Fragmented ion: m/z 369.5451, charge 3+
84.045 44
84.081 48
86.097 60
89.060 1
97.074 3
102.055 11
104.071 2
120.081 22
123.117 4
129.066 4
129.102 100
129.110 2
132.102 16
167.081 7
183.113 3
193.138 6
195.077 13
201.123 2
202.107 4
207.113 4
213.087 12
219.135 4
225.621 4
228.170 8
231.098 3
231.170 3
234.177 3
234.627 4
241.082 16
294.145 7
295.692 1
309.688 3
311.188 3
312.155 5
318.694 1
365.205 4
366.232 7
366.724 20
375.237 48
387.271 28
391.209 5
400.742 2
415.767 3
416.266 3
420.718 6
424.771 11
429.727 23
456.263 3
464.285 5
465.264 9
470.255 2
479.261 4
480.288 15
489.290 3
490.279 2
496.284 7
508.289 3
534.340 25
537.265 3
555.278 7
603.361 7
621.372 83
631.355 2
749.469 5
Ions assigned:
132.10	y1
231.17	y2
387.27	y3
534.34	y4
621.37	y5
311.19	y5²⁺
749.47	y6
375.24	y6²⁺
424.77	y7²⁺
489.29	y8²⁺
603.36	y5-H2O
366.23	y6-H2O²⁺
366.72	y6-NH3²⁺
415.77	y7-H2O²⁺
480.29	y8-H2O²⁺
241.08	b2-H2O
234.63	b4-H2O²⁺
555.28	b5-H2O
429.73	b7-H2O²⁺
479.26	b8-H2O²⁺
102.06	a1
231.10	a2
228.17	internal VK
391.21	internal SFR
490.28	internal SFRV
84.05	imm. E-H2O
84.08	imm. K-NH3
86.10	imm. L/I
120.08	imm. F
416.27	y7-H2O²⁺ 13C
Proposed sequence: EEVKSFRVL
Match confidence: 0.99
Could also be: none
Modifications: none
Molecular formula: C50H83N13O15
Calculated monoisotopic mass: 1105.6132 Da
Precursor error: +0.3 ppm
From protein: Ethanolamine kinase 1 (ETNK1, Q9HBU6)
Taxon: Homo sapiens
Neutral mass: 1105.613 Da

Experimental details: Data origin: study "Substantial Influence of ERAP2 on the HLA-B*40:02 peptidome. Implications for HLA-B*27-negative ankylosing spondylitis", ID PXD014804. The analysed material came from Homo sapiens. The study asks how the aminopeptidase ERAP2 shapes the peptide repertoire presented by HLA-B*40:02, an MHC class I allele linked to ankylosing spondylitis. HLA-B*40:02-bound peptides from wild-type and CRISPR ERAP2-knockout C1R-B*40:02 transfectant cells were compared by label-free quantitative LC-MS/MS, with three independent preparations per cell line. Sample conditions: strain: HMy2.C1R transfected with HLA-B*40:02; material: B lymphoblastoid cells; extract: HLA class I-bound peptides (W6/32 immunoaffinity, acid elution). Which protease was used? None; the peptides were measured undigested. Run on Q Exactive, fragmented with HCD.